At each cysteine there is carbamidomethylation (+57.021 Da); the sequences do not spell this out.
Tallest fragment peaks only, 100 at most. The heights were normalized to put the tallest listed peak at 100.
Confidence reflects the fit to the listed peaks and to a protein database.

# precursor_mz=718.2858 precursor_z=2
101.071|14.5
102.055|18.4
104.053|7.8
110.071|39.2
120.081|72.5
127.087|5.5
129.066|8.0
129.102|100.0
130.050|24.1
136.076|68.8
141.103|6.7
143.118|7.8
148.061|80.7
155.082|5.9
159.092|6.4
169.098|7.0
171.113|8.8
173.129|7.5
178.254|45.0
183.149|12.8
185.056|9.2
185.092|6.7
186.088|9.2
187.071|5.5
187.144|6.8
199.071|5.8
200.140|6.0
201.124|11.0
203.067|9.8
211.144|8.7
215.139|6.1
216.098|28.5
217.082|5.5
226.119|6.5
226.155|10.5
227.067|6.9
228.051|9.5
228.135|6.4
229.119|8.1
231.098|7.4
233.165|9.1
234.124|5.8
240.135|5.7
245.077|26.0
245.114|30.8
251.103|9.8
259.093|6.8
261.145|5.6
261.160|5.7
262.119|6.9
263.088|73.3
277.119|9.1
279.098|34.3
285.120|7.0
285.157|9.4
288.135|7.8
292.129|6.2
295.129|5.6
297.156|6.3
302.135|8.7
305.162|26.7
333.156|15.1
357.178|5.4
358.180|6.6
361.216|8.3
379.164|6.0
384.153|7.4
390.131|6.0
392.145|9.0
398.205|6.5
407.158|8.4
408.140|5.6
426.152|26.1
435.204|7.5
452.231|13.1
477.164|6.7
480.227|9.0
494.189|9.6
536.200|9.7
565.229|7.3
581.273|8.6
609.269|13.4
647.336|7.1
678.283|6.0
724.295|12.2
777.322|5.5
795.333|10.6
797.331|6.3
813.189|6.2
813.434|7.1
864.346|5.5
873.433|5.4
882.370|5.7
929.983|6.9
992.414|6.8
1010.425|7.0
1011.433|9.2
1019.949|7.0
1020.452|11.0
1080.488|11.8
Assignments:
- 148.06: y1 +E
- 263.09: y2 +D
- 426.15: y3 +Y
- 129.07: b2 +AG
- 186.09: b3 +G
- 333.16: b4 +F
- 480.23: b5 +F
- 609.27: b6 +E
- 724.30: b7 +D
- 795.33: b8 +A
- 882.37: b9 +S
- 1010.43: b10 +Q
- 130.05: y1-H2O
- 245.08: y2-H2O
- 408.14: y3-H2O
- 536.20: y4-H2O
- 777.32: b8-H2O
- 864.35: b9-H2O
- 992.41: b10-H2O
- 101.07: a2
- 305.16: a4
- 452.23: a5
- 581.27: a6
- 262.12: int. GGF
- 379.16: int. SQY
- 392.15: int. FED
- 407.16: int. QYD
- 494.19: int. SQYD
- 102.06: E immonium
- 120.08: F immonium
- 136.08: Y immonium
ID: AGGFFEDASQYDE
Chance of being right: 99%
Competing matches: none found
Explained intensity: 45%
Backbone bonds with an ion: 11 of 12
Protein's organism: Homo sapiens
Precursor neutral mass: 1434.557 Da

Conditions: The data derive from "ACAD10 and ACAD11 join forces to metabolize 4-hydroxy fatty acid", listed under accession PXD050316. The biological material was derived from Homo sapiens. The study examines how ACAD10 and ACAD11 metabolize 4-hydroxy fatty acids and how ACAD10 is internally cleaved during maturation. This dataset contains proteomic analysis of HA-tagged ACAD10 pulled down from HepG2 cells, used to map the internal cleavage site of ACAD10 by searching with trypsin or GluC (semi-specific) digestion settings. Conditions of this sample: material: cell lysate affinity pull-down; extract: anti-HA pull-down. Proteolytic enzyme: Glu-C. Instrument: Orbitrap Fusion Lumos (fragmentation by HCD).